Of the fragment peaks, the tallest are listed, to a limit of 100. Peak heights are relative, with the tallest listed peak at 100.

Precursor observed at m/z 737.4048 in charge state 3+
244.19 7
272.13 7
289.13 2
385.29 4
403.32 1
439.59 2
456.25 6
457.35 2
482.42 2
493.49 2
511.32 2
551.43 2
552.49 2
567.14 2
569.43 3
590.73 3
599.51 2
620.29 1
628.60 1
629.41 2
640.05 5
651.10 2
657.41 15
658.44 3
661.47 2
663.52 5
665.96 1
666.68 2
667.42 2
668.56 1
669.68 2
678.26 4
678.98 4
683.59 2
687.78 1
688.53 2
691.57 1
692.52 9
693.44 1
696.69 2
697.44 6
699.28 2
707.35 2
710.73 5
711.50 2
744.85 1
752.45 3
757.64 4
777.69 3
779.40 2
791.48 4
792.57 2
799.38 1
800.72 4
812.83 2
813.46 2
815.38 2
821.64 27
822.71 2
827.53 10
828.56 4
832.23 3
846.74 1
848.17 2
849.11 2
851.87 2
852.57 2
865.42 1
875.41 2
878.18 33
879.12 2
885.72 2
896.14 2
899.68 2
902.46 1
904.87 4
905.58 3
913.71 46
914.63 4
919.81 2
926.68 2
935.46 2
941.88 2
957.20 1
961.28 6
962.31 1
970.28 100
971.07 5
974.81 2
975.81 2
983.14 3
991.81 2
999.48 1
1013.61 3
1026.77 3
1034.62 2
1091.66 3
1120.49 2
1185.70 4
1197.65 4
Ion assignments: 244.19 a2 | 272.13 b2 | 385.29 b3 | 456.25 b4 | 457.35 b4 13C | 569.43 b5 | 640.05 y12++ | 657.41 y7 | 658.44 y7 13C | 692.52 b11++ | 697.44 y13++ | 821.64 y15++ | 827.53 y9 | 828.56 y9 13C | 878.18 y16++ | 913.71 y17++ | 970.28 y18++ | 1013.61 y10 | 1026.77 y19++ | 1197.65 b10
Potential peptides:
1. (+57.02)-TLLALFTDHQWVAPAVATAK (75%)

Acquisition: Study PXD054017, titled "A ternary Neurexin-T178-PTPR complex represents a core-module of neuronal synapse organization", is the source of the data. Species listed for the study: Mus musculus and Rattus norvegicus. Recorded for this sample: material: brain membrane fraction; treatment: affinity purification with anti-GBRA1; method: Orbitrap Elite, CID top10. Proteolysis was carried out with trypsin. Fragment tolerance: 0.5 m/z.